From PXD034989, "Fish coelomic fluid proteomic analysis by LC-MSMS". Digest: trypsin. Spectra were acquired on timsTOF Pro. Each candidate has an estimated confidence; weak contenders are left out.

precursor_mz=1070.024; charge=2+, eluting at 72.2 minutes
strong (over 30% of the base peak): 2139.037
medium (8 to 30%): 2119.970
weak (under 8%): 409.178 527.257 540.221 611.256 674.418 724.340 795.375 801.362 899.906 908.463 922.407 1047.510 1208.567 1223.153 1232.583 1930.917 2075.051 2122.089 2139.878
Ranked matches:
* AHAEMAIALWNNM(+15.99)LEPVGR [fairly confident, 90%]
Modifications: oxidation on M13
Monoisotopic mass: 2138.0401 Da
Matched intensity: 78%
Precursor neutral mass: 2138.033 Da
Order not fixed by the main ion series: A1-H2, A3-E4, W10-N11, N12-R19
Peak labels:
ion	m/z
b4	409.178
b5	540.221
b6	611.256
b7	724.340
b8	795.375
b9	908.463
b11	1208.567
y17	1930.917
precursor	2139.037